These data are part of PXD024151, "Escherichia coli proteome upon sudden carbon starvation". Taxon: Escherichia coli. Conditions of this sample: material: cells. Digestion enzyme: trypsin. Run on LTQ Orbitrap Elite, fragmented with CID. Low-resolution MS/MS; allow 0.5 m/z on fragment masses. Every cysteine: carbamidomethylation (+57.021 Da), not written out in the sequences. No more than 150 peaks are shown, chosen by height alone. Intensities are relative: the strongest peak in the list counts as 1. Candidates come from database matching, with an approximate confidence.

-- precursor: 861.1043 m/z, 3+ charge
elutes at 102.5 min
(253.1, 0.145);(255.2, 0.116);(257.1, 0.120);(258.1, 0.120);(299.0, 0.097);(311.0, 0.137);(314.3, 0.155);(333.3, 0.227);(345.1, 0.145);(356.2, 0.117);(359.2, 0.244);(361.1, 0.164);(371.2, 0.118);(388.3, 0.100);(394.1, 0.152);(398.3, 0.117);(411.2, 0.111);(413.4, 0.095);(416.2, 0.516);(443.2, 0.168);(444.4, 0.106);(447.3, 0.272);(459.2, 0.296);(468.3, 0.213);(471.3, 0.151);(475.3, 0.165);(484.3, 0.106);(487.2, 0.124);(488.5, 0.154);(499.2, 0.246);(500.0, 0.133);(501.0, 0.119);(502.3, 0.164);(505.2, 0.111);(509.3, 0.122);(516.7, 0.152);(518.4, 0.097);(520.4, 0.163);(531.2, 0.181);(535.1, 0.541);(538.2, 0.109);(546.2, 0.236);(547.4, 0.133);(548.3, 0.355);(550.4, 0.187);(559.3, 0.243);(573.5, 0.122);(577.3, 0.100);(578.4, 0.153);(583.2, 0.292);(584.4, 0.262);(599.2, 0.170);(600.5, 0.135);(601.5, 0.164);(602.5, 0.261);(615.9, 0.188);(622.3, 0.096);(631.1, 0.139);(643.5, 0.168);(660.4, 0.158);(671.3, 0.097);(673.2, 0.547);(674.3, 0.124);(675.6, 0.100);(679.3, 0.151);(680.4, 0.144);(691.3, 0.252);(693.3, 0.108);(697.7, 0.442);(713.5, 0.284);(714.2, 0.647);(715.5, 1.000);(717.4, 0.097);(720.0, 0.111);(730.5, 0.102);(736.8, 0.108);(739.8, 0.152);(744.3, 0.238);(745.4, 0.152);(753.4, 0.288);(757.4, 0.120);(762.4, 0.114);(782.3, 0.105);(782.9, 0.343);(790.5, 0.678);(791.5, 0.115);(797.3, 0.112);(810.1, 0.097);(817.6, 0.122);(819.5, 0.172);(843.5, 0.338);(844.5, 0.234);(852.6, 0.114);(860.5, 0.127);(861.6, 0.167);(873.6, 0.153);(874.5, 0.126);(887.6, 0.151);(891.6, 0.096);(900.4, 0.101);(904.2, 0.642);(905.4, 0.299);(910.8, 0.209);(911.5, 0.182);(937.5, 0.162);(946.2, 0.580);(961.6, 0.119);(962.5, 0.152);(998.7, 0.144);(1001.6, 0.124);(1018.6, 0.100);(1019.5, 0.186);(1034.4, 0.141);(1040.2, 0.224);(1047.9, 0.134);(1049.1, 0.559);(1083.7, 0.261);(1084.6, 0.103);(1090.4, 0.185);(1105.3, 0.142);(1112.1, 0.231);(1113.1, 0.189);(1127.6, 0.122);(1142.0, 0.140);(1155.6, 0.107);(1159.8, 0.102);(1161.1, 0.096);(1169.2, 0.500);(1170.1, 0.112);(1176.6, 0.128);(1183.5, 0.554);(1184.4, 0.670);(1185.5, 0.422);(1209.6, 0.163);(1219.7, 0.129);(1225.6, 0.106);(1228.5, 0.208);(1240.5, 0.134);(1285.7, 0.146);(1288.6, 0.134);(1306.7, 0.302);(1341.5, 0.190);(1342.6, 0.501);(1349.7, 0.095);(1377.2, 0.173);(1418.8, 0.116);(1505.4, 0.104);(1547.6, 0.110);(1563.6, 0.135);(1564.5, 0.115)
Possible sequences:
- LMGGGAGFAQQPLFSSKNPASPAYGK: high
PTMs: none | Molecular formula: C116H177N31O34S | Error: +4.5 ppm | Share of listed intensity explained: 25% | Backbone bonds with an ion: 14 of 25 | Protein: UPF0441 protein YgiB (ygiB, Q8XBP4) | Protein positions: 134-159 | Species: Escherichia coli
Fragment assignments:
y5	535.1
y6	622.3
y7	693.3
y8	790.5
y9	904.2
y15	1563.6
y15^2	782.9
y17^2	910.8
y18^2	946.2
y19^2	1019.5
y20^2	1047.9
y21^2	1083.7
y22^2	1112.1
y24^2	1169.2
b4	359.2
b5	416.2
b6	487.2
b8	691.3
b9	762.4
b13	1228.5
b8-H2O	673.2
b9-H2O	744.3
b8-H2O 13C	674.3
y8 13C	791.5
y9 13C	905.4
y15 13C	1564.5